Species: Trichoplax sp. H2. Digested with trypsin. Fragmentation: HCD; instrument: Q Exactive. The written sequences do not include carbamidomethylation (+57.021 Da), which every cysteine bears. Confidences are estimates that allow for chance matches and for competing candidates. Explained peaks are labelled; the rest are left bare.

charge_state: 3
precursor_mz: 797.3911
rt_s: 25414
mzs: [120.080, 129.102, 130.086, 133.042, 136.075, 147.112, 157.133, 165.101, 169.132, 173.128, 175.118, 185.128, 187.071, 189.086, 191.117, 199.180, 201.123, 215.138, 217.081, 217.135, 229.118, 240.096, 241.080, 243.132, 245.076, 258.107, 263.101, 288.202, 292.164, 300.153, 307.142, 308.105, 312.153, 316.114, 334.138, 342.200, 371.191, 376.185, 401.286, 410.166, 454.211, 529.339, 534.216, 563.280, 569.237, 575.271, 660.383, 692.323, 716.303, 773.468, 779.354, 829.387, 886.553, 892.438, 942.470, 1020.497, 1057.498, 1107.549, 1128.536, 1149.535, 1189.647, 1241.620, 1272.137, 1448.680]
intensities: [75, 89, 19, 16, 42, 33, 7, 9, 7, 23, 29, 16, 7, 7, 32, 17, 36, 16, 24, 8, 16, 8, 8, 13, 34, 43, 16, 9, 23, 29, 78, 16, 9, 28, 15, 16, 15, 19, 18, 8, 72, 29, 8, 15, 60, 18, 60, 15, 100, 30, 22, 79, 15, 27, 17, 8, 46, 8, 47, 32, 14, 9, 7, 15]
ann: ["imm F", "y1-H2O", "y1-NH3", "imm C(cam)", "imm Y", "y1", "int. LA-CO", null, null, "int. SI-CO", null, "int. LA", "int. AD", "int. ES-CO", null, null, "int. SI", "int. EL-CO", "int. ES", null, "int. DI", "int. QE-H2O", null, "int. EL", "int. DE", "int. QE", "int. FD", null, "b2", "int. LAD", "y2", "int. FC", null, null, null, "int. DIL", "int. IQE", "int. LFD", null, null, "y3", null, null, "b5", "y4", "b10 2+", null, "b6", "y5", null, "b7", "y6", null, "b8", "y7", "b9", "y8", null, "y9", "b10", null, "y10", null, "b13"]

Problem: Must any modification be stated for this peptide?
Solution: None.

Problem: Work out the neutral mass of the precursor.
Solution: Computed: 2389.151 Da. Method: (m/z − 1.00728) × 3.

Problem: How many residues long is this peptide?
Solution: The peptide has 20 residues.

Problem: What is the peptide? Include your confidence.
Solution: YKGVDESIQELADILFDFCK (high, 99%)
Likely interfering peptide: AFDEAISELDSLSEDSYKDSTLIMQLLR (4+, m/z 798.14): y1 (175.12), y2 (288.20), b3 (334.14), y3 (401.29), b5 (534.22), y5 (660.38), y6 (773.47), y7 (886.55)